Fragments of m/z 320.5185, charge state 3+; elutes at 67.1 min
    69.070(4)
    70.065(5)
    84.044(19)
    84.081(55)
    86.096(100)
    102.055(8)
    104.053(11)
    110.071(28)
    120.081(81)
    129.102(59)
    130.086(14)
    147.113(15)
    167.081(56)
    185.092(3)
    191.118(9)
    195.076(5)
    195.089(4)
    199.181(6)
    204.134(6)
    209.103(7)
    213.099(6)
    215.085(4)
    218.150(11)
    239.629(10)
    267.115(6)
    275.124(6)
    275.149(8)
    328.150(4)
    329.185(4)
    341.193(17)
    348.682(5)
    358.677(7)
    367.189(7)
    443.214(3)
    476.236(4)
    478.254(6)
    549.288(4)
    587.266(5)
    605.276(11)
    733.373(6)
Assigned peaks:
L/I immonium 86.096
y(1)-H2O 129.102
K-NH3 immonium 84.081
E-H2O immonium 84.044
y(1) 147.113
y(1)-NH3 130.086
y(2) 218.150
y(5) 605.276
E immonium 102.055
y(6) 2+ 367.189
y(6)-NH3 2+ 358.677
a(2) 199.181
y(6) 733.373
y(5)-H2O 587.266
y(3)-H2O 329.185
y(4) 476.236
Suggested sequence: LIKEEEAK
Probability: 0.99
Alternatives: none
Chemical formula: C42H74N10O15 | Precursor mass error: +0.2 ppm | Share of listed intensity explained: 53% | Cleavages seen: 5 of 7 | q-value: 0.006 | Protein: UPF0323 lipoprotein HP_0232 (HP_0232, O25018) | Protein's organism: Helicobacter pylori | Neutral mass: 958.534 Da

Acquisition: Conditions of this sample: organism: Helicobacter pylori. The protein sample was treated with trypsin for digestion.